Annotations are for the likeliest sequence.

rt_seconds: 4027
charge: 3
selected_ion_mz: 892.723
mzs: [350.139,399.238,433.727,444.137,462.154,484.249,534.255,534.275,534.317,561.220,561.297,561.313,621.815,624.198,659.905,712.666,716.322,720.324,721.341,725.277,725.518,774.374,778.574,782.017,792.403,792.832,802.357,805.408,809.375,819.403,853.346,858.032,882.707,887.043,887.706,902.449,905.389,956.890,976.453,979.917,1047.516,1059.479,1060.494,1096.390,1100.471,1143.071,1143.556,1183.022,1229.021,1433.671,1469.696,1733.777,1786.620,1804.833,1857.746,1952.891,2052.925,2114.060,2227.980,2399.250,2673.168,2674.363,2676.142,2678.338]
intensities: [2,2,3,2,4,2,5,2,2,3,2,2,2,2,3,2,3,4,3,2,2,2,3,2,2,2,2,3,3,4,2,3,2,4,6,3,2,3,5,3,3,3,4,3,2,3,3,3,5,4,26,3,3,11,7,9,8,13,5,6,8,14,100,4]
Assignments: y4+ = 534.255 | y5+ = 720.324 | y6+ = 819.403 | y8+ = 1047.516 | y11+ = 1433.671 | y13+ = 1733.777 | y14+ = 1804.833 | y15++ = 976.453 | y16+ = 2052.925 | b5+ = 624.198 | b15+ = 1857.746 | prec-NH3+++ = 887.043 | prec+ = 2676.142
Leading candidate: YGDNC[Propionamide]TFAYHQEEIDVWTEER
Est. probability: 90%
Formula: C117H162N30O41S | Monoisotopic mass: 2675.1234 Da | Bonds covered: 9 of 20 | Protein match: Zinc finger CCCH domain-containing protein 7B (ZC3H7B, Q9UGR2) | Protein positions: 496-516 | Taxon: Homo sapiens | Precursor neutral mass: 2675.147 Da | Residues whose order the peaks leave open: Y1-C5, Y9-H10, Q11-E13, I14-D15, T18-R21

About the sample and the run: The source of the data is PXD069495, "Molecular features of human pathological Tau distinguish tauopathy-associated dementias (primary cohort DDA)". Sample origin: Homo sapiens. Recorded for this sample: material: cerebral cortex; clinical group: chronic traumatic encephalopathy; extract: sarkosyl-insoluble fraction. Proteolysis: trypsin. MS instrument: timsTOF Pro.